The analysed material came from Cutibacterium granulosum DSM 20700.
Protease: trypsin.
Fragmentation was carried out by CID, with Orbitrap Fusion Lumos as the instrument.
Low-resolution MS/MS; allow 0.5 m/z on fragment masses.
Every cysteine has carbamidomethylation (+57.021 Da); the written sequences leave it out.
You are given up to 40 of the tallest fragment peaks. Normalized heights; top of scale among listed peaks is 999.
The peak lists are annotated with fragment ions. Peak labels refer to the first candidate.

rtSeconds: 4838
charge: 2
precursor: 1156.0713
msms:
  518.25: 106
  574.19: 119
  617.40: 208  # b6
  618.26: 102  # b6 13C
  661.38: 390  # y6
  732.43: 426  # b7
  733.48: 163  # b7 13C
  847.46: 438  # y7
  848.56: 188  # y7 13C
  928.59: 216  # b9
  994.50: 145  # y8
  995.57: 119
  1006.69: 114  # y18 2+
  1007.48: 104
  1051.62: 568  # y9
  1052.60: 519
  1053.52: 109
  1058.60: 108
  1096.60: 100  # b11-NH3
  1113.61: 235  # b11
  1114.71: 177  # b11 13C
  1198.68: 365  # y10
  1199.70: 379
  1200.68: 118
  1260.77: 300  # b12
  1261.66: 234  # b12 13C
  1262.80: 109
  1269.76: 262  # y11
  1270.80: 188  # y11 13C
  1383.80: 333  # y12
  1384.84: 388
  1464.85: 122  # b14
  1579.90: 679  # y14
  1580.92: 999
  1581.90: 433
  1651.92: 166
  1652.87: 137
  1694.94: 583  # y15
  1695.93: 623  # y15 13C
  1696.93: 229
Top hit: VAEFGIDPVNAFGFWSWVGGR, confident
Molecular formula: C111H151N27O28; Precursor mass error: +2.5 ppm; Explained intensity: 63%; Protein's organism: Cutibacterium granulosum